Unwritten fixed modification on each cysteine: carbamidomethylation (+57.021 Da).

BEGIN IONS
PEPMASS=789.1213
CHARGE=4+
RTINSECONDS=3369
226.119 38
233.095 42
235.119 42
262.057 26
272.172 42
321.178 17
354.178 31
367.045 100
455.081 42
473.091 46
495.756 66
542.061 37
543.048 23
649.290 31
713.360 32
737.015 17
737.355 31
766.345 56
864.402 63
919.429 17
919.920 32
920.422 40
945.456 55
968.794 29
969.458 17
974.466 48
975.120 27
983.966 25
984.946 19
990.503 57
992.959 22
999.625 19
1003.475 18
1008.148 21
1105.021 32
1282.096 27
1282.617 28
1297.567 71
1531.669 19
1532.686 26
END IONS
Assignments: [(321.178, "y3"), (1297.567, "y14"), (649.290, "y14++"), (1531.669, "y16"), (766.345, "y16++"), (864.402, "y18++"), (1105.021, "y22++"), (737.015, "y22+++"), (974.466, "y29+++"), (1008.148, "y30+++"), (233.095, "b2"), (945.456, "b9"), (919.429, "y19-H2O++"), (919.920, "y19-NH3++"), (354.178, "internal-PQQ"), (737.355, "y22+++ isotope"), (920.422, "y19-NH3++ isotope")]
Potential peptides:
#1 MTSGSKPQQPQQQPVPHPSASNSSASGMSSK (prob. 0.60)

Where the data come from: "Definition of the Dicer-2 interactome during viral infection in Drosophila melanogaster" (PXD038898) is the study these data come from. Organism(s): Drosophila melanogaster. Experimental condition: material: whole adult flies; extract: anti-GFP immunoprecipitate. Proteins were digested with trypsin. Analysis was carried out on Q Exactive.